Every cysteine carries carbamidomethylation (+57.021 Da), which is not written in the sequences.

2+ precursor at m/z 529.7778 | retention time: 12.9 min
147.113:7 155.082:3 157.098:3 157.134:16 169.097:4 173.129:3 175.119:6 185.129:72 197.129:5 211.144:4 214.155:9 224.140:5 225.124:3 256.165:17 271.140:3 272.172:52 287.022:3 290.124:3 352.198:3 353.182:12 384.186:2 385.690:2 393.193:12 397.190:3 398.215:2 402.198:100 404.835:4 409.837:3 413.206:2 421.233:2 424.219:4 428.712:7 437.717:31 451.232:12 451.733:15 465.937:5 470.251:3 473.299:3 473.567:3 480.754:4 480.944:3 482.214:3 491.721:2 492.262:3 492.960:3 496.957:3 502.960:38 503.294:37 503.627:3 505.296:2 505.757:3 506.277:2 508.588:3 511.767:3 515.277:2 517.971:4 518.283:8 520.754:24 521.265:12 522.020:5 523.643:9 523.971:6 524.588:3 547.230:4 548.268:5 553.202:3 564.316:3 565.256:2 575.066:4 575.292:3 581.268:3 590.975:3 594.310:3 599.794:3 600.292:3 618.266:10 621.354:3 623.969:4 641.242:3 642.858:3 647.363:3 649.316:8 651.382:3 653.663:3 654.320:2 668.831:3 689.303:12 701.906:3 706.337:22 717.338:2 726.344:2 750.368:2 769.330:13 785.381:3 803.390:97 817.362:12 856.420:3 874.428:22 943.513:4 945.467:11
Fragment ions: 147.113: y1; 548.268: y5; 649.316: y6; 706.337: y7; 803.390: y8; 402.198: y8 2+; 874.428: y9; 437.717: y9 2+; 945.467: y10; 185.129: b2; 256.165: b3; 785.381: y8-H2O; 393.193: y8-H2O 2+; 856.420: y9-H2O; 428.712: y9-H2O 2+; 157.134: a2; 521.265: prec-NH3 2+; 155.082: internal PG; 169.097: internal AP
Top hit: LAAPGTGNTEK (high, 99%)
PTMs: none
Monoisotopic mass: 1057.5404 Da
Mass error: +0.6 ppm
Matched intensity: 49%
Bonds covered: 7 of 10
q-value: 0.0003
Source protein: WD domain, G-beta repeat-containing protein (TGME49_248290, S8G9M5)
Protein's organism: Toxoplasma gondii
Precursor neutral mass: 1057.541 Da
Residues whose order the peaks leave open: G7-E10

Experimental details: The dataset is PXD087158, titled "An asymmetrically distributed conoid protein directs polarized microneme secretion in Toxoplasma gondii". Sampled organism(s): Toxoplasma gondii ME49. Recorded for this sample: extract: streptavidin enrichment of biotinylated proteins, in-gel tryptic digest. Enzyme: trypsin.